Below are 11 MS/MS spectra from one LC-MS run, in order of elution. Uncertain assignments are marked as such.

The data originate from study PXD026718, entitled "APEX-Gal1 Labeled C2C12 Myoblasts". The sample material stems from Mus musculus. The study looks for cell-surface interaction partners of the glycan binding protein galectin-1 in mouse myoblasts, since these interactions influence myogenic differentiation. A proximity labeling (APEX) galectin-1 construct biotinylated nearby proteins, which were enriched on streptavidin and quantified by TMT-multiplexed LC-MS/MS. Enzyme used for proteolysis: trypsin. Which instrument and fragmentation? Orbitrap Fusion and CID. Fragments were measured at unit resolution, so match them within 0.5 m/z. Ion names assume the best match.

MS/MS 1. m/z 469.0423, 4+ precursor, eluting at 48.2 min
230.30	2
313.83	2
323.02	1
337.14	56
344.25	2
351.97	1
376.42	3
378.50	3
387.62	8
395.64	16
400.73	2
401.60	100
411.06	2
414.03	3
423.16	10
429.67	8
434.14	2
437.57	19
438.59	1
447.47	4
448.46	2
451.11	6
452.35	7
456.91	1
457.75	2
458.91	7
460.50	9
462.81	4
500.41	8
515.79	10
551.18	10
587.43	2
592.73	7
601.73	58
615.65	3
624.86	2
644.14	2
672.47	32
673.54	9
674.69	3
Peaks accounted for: y1 +K[TMT6plex] 376.42 | y2 +A 447.47 | y4 +PQ 672.47 | y4++ 337.14 | y5++ +K[TMT6plex] 515.79 | y6++ +A 551.18 | y7++ +E 615.65 | y8++ +G 644.14 | b6++ 387.62 | b7++ +A 423.16 | b8++ +K[TMT6plex] 601.73 | b8+++ or a2 401.60 | y4 isotope 673.54
Candidate: K[TMT6plex]AASGEAK[TMT6plex]PQAK[TMT6plex], probability 0.75; else [TMT6plex]-KAASGEAK[TMT6plex]PQAK[TMT6plex], probability 0.20
The doubt is over which residue is modified.

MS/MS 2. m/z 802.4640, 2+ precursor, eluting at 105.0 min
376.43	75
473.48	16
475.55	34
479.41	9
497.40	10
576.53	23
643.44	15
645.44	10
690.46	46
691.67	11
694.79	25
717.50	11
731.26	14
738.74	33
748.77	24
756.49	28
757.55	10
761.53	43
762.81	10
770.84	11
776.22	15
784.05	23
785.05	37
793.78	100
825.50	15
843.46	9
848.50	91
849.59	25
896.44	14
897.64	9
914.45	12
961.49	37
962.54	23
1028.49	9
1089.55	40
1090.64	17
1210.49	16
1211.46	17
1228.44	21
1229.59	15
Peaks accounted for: y1 +K[TMT6plex] 376.43 | y2 +V 475.55 | y3 +T 576.53 | y4 +N 690.46 | y5 +A 761.53 | y6 +S 848.50 | y7 +L 961.49 | y8 +Q 1089.55 | y10++ +SI 645.44 | y12++ +GS 717.50 | b7 643.44 | b8 +L 756.49 | b9 +S 843.46 | b10 +A 914.45 | b11 +N 1028.49 | b6-H2O 497.40 | b9-H2O 825.50 | b10-H2O 896.44 | precursor-H2O++ 793.78 | b8 isotope 757.55 | y6 isotope 849.59 | y7 isotope 962.54 | y8 isotope 1090.64
Candidate: GLGSSIQLSANTVK[TMT6plex], probability 0.99
Theoretical neutral mass: 1602.9144 Da; Error: -0.6 ppm

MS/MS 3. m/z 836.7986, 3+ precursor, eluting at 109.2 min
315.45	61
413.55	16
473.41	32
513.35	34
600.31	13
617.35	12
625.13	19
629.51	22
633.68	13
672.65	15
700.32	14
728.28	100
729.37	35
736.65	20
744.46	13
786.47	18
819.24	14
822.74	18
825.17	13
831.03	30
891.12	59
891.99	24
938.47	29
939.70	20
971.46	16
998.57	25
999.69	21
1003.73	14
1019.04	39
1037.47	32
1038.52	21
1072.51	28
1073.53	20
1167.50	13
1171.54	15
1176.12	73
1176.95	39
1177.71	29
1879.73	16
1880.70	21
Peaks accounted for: y2 +PK[TMT6plex] 473.41 | y3 +R 629.51 | y3++ 315.45 | y4 +D 744.46 | y6 +NI 971.46 | y7 +T 1072.51 | y8 +V 1171.54 | y10++ +TA 672.65 | y11++ +Q 736.65 | y14++ +PLV 891.12 | y16++ +SQ 998.57 | b3 +[TMT6plex]-N[Ammonia-loss]GE 513.35 | b4 +S 600.31 | b6 +QP 825.17 | b7 +L 938.47 | b8 +V 1037.47 | b10++ +QT 633.68 | b16 1879.73 | b10-H2O++ 625.13 | a5 700.32 | b5 or y18+++ 728.28 | precursor-H2O+++ 831.03 | b8 isotope 1038.52 | y7 isotope 1073.53 | b16 isotope 1880.70
Candidate: [TMT6plex]-N[Ammonia-loss]GESQPLVQTAVTNIDRPK[TMT6plex], probability 0.70

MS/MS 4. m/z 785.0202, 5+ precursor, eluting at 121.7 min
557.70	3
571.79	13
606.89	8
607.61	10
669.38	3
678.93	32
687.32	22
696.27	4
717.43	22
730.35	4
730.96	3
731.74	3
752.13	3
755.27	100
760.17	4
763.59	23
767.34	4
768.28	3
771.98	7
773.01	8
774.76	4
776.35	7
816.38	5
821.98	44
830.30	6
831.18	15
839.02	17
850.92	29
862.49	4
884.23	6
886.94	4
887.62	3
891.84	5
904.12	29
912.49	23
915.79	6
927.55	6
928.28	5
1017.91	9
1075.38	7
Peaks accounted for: y16+++ 717.43 | y21+++ 904.12 | b10++ 571.79 | b11++ +A 606.89 | b12++ +C[Carbamidomethyl] 687.32 | b16++ 886.94 | y25+++ or y15++ 1017.91
Candidate: LYLVRPEQAAAC[Carbamidomethyl]STVLDPNVLVTC[Carbamidomethyl]NK[TMT6plex]PHQEIR, probability 0.85
Theoretical neutral mass: 3920.0604 Da; Error: +1.1 ppm

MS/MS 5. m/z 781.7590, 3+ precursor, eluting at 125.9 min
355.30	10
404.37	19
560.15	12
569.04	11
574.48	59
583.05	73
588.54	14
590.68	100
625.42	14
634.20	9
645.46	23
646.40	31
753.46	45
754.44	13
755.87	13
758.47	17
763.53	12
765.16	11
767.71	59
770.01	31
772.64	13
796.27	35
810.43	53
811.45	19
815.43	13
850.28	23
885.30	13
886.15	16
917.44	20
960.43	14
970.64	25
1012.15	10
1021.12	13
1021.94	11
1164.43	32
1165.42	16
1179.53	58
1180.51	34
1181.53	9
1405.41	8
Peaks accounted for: y4 404.37 | y6 +GL 574.48 | y7 +A 645.46 | y8 +I 758.47 | y9 +G 815.43 | y13 1179.53 | y13++ 590.68 | y14++ +S 634.20 | y17++ +PP[Oxidation]G 767.71 | y18++ +G 796.27 | b5 625.42 | b6 +Q 753.46 | b7 +G 810.43 | b11 1164.43 | b11++ 583.05 | b15++ 765.16 | b17++ +GI 850.28 | b20++ +AGL 970.64 | b21++ +T 1021.12 | b15-H2O++ 755.87 | b21-H2O++ 1012.15 | b6 isotope 754.44 | b7 isotope 811.45 | b11 isotope 1165.42 | y13 isotope 1180.51
Candidate: [TMT6plex]-GPP[Oxidation]GAQGPP[Oxidation]GSPGPLGIAGLTGAR, probability 0.35

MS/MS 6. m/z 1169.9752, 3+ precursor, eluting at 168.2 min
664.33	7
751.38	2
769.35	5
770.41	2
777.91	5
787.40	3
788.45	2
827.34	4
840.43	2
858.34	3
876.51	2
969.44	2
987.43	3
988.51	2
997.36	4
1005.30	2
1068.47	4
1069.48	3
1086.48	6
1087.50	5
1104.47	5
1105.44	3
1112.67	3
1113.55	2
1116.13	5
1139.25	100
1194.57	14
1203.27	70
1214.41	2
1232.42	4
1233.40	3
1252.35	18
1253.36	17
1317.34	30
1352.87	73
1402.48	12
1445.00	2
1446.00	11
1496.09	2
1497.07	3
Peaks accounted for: y15++ 997.36 | y20++ 1252.35 | b9 1005.30 | b10 +V 1104.47 | b11 +Q 1232.42 | y19-NH3++ 1194.57 | b7-H2O 787.40 | b8-H2O 858.34 | b9-H2O 987.43 | b10-H2O 1086.48 | b7-H2O isotope 788.45 | b9-H2O isotope 988.51 | b10-H2O isotope 1087.50 | b10 isotope 1105.44 | b11 isotope 1233.40
Candidate: ETWTTSVAEVQPSVLQVVNLPLVERPVC[Carbamidomethyl]K[TMT6plex], probability 0.90
Theoretical neutral mass: 3506.9010 Da; Error: +0.8 ppm

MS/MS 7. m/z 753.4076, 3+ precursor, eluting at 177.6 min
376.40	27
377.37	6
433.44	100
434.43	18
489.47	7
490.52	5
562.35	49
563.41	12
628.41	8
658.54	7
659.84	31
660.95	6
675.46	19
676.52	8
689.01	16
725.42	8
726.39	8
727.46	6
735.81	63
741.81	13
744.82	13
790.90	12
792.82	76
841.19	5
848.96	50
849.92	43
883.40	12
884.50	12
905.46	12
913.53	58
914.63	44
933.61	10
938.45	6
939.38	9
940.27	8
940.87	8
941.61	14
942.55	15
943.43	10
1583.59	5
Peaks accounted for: y1 +K[TMT6plex] 376.40 | y2 +G 433.44 | y3 +E 562.35 | y4 +L 675.46 | b8 883.40 | b13++ 735.81 | b14 +L 1583.59 | b14++ 792.82 | b15++ +L 848.96 | b16++ +E 913.53 | y4-NH3 658.54 | y1 isotope 377.37 | y2 isotope 434.43 | y3 isotope 563.41 | y4 isotope 676.52
Candidate: WVLTDGPNPPYMVLLEGK[TMT6plex], probability 0.90
Theoretical neutral mass: 2257.2020 Da; Error: -0.4 ppm

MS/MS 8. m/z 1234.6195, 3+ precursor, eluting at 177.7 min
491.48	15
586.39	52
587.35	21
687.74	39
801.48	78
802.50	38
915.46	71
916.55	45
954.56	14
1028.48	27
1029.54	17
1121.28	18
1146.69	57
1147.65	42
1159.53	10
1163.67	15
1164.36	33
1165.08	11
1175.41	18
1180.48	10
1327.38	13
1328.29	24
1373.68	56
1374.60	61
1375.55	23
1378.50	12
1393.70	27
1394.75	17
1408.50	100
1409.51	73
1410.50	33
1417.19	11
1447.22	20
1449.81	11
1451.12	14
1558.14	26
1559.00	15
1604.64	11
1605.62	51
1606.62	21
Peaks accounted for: y5 801.48 | y6 +N 915.46 | y7 +L 1028.48 | y8 +F 1175.41 | y10 +PT 1373.68 | y17++ 1146.69 | y22++ 1417.19 | y25++ +PPS 1558.14 | b3 +[TMT6plex]-EVQ 586.39 | b7 954.56 | b9 +PE 1180.48 | b11 +DI 1408.50 | b13 +PV 1604.64 | b18++ 1164.36 | b26++ 1605.62 | b3 isotope 587.35 | y5 isotope 802.50 | y6 isotope 916.55 | y7 isotope 1029.54 | b11 isotope 1409.51
Candidate: [TMT6plex]-EVQPPSSPEDIPVYEEDWPTFLNPNVDK[TMT6plex] via the M+2 peak, probability 0.70; else [TMT6plex]-EVQPPSSPEDIPVYEEDWPTFLN[Deamidated]PNVDK[TMT6plex] via the M+1 peak, probability 0.15
A deamidated peptide is hard to tell from a heavier isotope of the unmodified one.

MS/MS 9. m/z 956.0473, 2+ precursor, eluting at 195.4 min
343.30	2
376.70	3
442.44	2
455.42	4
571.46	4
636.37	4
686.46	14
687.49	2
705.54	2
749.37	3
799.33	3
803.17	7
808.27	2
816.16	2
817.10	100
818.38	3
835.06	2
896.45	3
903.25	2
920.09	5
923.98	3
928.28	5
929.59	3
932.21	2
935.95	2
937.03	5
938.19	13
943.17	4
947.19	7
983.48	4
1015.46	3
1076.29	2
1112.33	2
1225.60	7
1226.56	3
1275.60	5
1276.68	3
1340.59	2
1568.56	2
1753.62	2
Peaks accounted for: y3 +K[TMT6plex]PY 636.37 | y4 +L 749.37 | y5 +F 896.45 | y6 +S 983.48 | y8 +LE 1225.60 | y9 +D 1340.59 | b1 +[TMT6plex]-L 343.30 | b3 +VE 571.46 | b4 +D 686.46 | b5 +L 799.33 | b6 +E 928.28 | b7 +S 1015.46 | b9 +FL 1275.60 | b10++ +K[TMT6plex] 817.10 | precursor-H2O++ 947.19 | b4 isotope 687.49 | y8 isotope 1226.56 | b9 isotope 1276.68
Candidate: [TMT6plex]-LVEDLESFLK[TMT6plex]PY, probability 0.99
Theoretical neutral mass: 1910.0807 Da; Error: -0.3 ppm

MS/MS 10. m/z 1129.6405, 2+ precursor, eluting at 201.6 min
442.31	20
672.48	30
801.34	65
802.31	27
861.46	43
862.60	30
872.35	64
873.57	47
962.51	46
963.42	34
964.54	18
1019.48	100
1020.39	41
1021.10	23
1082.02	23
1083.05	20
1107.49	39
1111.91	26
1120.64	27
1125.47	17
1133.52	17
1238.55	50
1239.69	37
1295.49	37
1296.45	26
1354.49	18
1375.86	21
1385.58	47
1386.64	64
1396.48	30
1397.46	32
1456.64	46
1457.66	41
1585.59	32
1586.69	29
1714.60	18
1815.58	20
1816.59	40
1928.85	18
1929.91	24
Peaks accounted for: y7 861.46 | y8 +T 962.51 | y9 +Y 1125.47 | y10 +I 1238.55 | y11 +F 1385.58 | y12 +A 1456.64 | y13 +E 1585.59 | y14 +E 1714.60 | y15 +T 1815.58 | y16 +L 1928.85 | b2 +[TMT6plex]-VL 442.31 | b4 +TE 672.48 | b5 +E 801.34 | b6 +A 872.35 | b7 +F 1019.48 | b9 +IY 1295.49 | b10 +T 1396.48 | b5 isotope 802.31 | y7 isotope 862.60 | y8 isotope 963.42 | b7 isotope 1020.39 | y10 isotope 1239.69 | b9 isotope 1296.45 | b10 isotope 1397.46 | y12 isotope 1457.66 | y13 isotope 1586.69 | y16 isotope 1929.91
Candidate: [TMT6plex]-VLTEEAFIYTPLLSYLR via the M+1 peak, probability 0.99
Theoretical neutral mass: 2256.2609 Da

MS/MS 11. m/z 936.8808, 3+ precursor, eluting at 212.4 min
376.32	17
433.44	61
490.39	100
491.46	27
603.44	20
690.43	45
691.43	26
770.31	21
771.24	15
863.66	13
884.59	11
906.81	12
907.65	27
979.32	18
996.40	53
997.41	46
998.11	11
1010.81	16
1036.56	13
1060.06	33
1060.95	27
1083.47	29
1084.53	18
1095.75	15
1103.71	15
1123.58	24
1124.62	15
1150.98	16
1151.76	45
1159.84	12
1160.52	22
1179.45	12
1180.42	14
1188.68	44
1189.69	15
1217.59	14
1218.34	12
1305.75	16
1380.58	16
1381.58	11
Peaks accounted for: y1 +K[TMT6plex] 376.32 | y2 +G 433.44 | y3 +G 490.39 | y4 +L 603.44 | y5 +S 690.43 | y10 1159.84 | y16++ 863.66 | b7 770.31 | b9 +LL 996.40 | b10 +S 1083.47 | b20++ 1010.81 | b21++ +V 1060.06 | b22++ +S 1103.71 | b23++ +L 1160.52 | b24++ +G 1188.68 | b25++ +G 1217.59 | y7-H2O 884.59 | y3 isotope 491.46 | y5 isotope 691.43 | b10 isotope 1084.53
Candidate: DQAVENILLSPLVVASSLGLVSLGGK[TMT6plex], probability 0.90
Theoretical neutral mass: 2807.6211 Da; Error: -0.2 ppm